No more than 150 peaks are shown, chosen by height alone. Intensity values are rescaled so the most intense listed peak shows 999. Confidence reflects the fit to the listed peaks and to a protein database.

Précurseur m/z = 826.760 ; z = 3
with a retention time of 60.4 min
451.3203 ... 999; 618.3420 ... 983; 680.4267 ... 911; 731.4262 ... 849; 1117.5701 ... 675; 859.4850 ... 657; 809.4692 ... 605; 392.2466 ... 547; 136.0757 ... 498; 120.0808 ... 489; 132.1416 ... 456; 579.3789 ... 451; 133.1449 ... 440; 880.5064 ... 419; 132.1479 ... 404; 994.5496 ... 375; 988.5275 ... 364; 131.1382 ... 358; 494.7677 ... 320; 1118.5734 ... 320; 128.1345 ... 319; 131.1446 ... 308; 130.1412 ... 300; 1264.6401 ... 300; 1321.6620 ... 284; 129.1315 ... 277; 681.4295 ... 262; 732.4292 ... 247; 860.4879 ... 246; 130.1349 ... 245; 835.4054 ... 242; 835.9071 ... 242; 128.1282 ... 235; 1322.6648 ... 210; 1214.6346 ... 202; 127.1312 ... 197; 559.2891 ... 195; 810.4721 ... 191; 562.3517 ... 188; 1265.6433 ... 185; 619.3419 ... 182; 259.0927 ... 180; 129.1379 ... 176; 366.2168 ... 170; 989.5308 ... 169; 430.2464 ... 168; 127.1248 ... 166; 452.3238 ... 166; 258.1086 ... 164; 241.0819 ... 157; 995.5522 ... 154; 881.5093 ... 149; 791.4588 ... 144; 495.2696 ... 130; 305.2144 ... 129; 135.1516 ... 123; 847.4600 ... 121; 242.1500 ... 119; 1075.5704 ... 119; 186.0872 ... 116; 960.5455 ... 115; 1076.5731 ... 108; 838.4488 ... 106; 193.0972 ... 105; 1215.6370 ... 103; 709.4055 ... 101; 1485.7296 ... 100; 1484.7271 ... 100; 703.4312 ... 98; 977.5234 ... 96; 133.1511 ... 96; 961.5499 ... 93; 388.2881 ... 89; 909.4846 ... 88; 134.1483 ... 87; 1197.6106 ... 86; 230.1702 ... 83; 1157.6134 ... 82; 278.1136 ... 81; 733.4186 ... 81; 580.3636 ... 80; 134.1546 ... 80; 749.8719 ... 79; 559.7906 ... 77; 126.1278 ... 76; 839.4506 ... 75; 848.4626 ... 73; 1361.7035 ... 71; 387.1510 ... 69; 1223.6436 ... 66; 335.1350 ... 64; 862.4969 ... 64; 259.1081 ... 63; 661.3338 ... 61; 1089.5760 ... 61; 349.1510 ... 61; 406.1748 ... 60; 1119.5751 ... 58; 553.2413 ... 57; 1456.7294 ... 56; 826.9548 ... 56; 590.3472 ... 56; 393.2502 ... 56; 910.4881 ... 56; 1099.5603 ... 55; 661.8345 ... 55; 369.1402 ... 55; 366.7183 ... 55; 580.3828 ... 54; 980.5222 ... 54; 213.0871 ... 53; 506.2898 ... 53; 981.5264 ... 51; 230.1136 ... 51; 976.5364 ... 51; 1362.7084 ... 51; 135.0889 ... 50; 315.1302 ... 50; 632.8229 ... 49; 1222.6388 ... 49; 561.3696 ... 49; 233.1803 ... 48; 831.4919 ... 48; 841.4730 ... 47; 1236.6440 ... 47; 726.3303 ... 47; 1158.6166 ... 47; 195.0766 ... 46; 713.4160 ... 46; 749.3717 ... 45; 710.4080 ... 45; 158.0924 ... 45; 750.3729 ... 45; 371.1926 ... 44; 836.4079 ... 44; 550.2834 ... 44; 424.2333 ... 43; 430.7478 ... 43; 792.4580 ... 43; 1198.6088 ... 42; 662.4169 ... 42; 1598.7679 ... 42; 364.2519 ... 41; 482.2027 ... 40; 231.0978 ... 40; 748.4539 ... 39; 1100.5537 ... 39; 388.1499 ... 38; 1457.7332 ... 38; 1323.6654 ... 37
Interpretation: (+304.21)-SPELQEEFGYNAETQK(+304.21) (99%)
Modifications: a TMTpro tag on the N-terminus and a TMTpro tag on K16
Calculated monoisotopic mass: 2477.2571 Da
Protein: Arfaptin-2 (Arfip2, Q8K221)
Precursor neutral mass: 2477.258 Da
Residues the ladder does not order: P2-E3
Fragment matches: 451.3203 [y1]; 579.3789 [y2]; 680.4267 [y3]; 809.4692 [y4]; 880.5064 [y5]; 994.5496 [y6]; 1157.6134 [y7]; 1214.6346 [y8]; 1361.7035 [y9]; 392.2466 [b1]; 618.3420 [b3]; 731.4262 [b4]; 859.4850 [b5]; 988.5275 [b6]; 1117.5701 [b7]; 1264.6401 [b8]; 1321.6620 [b9]; 1484.7271 [b10]; 1598.7679 [b11]; 561.3696 [y2-H2O]; 562.3517 [y2-NH3]; 662.4169 [y3-H2O]; 791.4588 [y4-H2O]; 862.4969 [y5-H2O]; 976.5364 [y6-H2O]; 977.5234 [y6-NH3]; 1197.6106 [y8-NH3]; 713.4160 [b4-H2O]; 841.4730 [b5-H2O]; 1099.5603 [b7-H2O]; 364.2519 [a1]; 590.3472 [a3]; 703.4312 [a4]; 831.4919 [a5]; 1089.5760 [a7]; 1236.6440 [a8]; 1456.7294 [a10]; 158.0924 [int(NA-CO)]; 186.0872 [int(NA)]; 213.0871 [int(ET-H2O)]; 230.1136 [int(TQ)]; 231.0978 [int(ET)]; 241.0819 [int(EE-H2O)]; 242.1500 [int(LQ)]; 258.1086 [int(QE)]; 259.0927 [int(EE)]; 278.1136 [int(YN)]; 315.1302 [int(NAE)]; 335.1350 [int(GYN)]; 349.1510 [int(YNA)]; 369.1402 [int(QEE-H2O)]; 371.1926 [int(ELQ)]; 387.1510 [int(QEE)]; 406.1748 [int(GYNA)]; 482.2027 [int(FGYN)]; 726.3303 [int(PELQEE)]; 120.0808 [immonium F]; 136.0757 [immonium Y]; 305.2144 [intact tag]; 126.1278 [tag reporter]; 127.1248 [tag reporter]; 127.1312 [tag reporter]; 128.1282 [tag reporter]; 128.1345 [tag reporter]; 129.1315 [tag reporter]; 129.1379 [tag reporter]; 130.1349 [tag reporter]; 130.1412 [tag reporter]; 131.1382 [tag reporter]; 131.1446 [tag reporter]; 132.1416 [tag reporter]; 132.1479 [tag reporter]; 133.1449 [tag reporter]; 133.1511 [tag reporter]; 134.1483 [tag reporter]; 134.1546 [tag reporter]; 135.1516 [tag reporter]; 393.2502 [b1 M+1]; 452.3238 [y1 M+1]; 580.3828 [y2 M+1]; 619.3419 [b3 M+1]; 681.4295 [y3 M+1]; 732.4292 [b4 M+1]; 792.4580 [y4-H2O M+1]; 810.4721 [y4 M+1]; 860.4879 [b5 M+1]; 881.5093 [y5 M+1]; 989.5308 [b6 M+1]; 995.5522 [y6 M+1]; 1118.5734 [b7 M+1]; 1119.5751 [b7 M+2]; 1158.6166 [y7 M+1]; 1198.6088 [y8-NH3 M+1]; 1215.6370 [y8 M+1]; 1265.6433 [b8 M+1]; 1322.6648 [b9 M+1]; 1323.6654 [b9 M+2]; 1362.7084 [y9 M+1]; 1457.7332 [a10 M+1]; 1485.7296 [b10 M+1]

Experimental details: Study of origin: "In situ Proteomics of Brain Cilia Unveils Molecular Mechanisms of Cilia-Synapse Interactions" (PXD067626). The sample was sourced from Mus musculus. Proximity biotinylation with an Arl13b-TurboID knock-in mouse was used to map the proteome of primary cilia in brain and compare it with kidney cilia. Streptavidin-enriched biotinylated proteins from TurboID and control tissues were quantified by multiplexed TMTpro proteomics after high-pH fractionation. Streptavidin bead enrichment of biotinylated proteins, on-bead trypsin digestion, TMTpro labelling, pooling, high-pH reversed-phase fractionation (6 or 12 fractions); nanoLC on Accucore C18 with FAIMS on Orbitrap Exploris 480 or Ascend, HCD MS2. Conditions of this sample: extract: streptavidin-enriched biotinylated proteins; fraction: fraction 4. The digest was prepared with trypsin. Precursors were fragmented using HCD.